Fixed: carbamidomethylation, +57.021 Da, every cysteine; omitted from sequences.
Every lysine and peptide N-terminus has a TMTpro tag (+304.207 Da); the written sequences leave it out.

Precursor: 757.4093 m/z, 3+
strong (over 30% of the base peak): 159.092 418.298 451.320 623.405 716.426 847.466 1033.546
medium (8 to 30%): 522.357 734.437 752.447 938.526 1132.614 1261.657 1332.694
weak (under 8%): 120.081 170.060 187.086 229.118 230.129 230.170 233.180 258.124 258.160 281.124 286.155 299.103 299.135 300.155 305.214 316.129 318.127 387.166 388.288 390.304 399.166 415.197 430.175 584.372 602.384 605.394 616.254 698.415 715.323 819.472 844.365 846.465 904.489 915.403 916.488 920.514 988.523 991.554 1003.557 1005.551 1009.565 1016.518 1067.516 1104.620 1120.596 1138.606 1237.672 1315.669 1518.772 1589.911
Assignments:
451.320	y1 +K
522.357	y2 +A
623.405	y3 +T
752.447	y4 +E
938.526	y5 +W
1009.565	y6 +A
1138.606	y7 +E
1237.672	y8 +V
418.298	b1 +I
602.384	b3 +PS
716.426	b4 +N
847.466	b5 +M
1033.546	b6 +W
1132.614	b7 +V
1261.657	b8 +E
1332.694	b9 +A
1518.772	b10 +W
605.394	y3-H2O
734.437	y4-H2O
920.514	y5-H2O
991.554	y6-H2O
1120.596	y7-H2O
584.372	b3-H2O
698.415	b4-H2O
1016.518	b6-NH3
1315.669	b9-NH3
390.304	a1
819.472	a5
1005.551	a6
1104.620	a7
229.118	int(VE)
230.129	int(AW-CO)
258.124	int(AW)
258.160	int(WV-CO)
281.124	int(PSN-H2O)
286.155	int(WV)
299.135	int(PSN)
300.155	int(VEA)
316.129	int(WE)
318.127	int(MW)
387.166	int(EAW)
415.197	int(WVE)
430.175	int(PSNM)
616.254	int(PSNMW)
715.323	int(PSNMWV)
159.092	immonium W
305.214	tag ion
Match: IPSNMWVEAWETAK (99%)
Theoretical neutral mass: 2269.2062 Da; Mass error: -0.1 ppm; Intensity explained: 93%

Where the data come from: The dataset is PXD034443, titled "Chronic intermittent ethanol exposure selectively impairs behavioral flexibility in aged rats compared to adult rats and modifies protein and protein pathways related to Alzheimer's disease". Material from Rattus norvegicus was analysed. Experimental condition: material: hippocampus; time: aged (70 weeks old at start); tmt mix: ethanol gavage and water gavage rats; fraction: 10. Enzyme: trypsin. Measurements were performed with Q Exactive HF as the instrument.